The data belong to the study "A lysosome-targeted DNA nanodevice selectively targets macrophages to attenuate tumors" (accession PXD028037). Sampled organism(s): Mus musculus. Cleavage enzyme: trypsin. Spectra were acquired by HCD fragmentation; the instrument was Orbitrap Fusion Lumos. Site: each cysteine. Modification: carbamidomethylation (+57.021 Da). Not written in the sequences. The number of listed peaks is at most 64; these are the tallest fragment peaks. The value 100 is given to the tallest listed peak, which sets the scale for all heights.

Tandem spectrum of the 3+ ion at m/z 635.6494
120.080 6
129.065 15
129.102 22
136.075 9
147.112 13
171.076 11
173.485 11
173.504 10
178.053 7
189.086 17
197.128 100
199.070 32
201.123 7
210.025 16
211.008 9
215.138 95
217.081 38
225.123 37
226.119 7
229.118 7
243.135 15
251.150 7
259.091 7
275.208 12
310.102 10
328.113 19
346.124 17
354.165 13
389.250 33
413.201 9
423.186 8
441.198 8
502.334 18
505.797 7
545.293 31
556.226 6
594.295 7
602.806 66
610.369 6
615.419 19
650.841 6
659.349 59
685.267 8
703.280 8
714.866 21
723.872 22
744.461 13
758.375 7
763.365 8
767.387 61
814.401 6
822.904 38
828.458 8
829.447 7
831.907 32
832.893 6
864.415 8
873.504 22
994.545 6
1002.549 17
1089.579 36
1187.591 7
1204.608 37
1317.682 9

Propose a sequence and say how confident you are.
* EIESEIDSEEELINKK	confident

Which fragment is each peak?
ion	m/z
y1	147.112
y2	275.208
y3	389.250
y4	502.334
y5	615.419
y6	744.461
y7	873.504
y8	1002.549
y9	1089.579
y9(2+)	545.293
y10	1204.608
y10(2+)	602.806
y11	1317.682
y11(2+)	659.349
y12(2+)	723.872
y13(2+)	767.387
y14(2+)	831.907
b2	243.135
y1-H2O	129.102
y10-NH3(2+)	594.295
y11-NH3(2+)	650.841
y12-H2O(2+)	714.866
y13-H2O(2+)	758.375
y14-H2O(2+)	822.904
b2-H2O	225.123
b3-H2O	354.165
b4-H2O	441.198
a2	215.138
ES-CO internal	189.086
ES-H2O internal	199.070
ID-CO internal	201.123
ES internal	217.081
ID internal	229.118
EE internal	259.091
ESE-H2O internal	328.113
ESE internal	346.124

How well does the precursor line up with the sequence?
theoretical_mz=635.6494; error=+0.1 ppm.

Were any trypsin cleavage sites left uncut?
The sequence shows 1: after K15.

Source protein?
DNA replication licensing factor MCM6 (Mcm6, P97311), residues 755 to 770.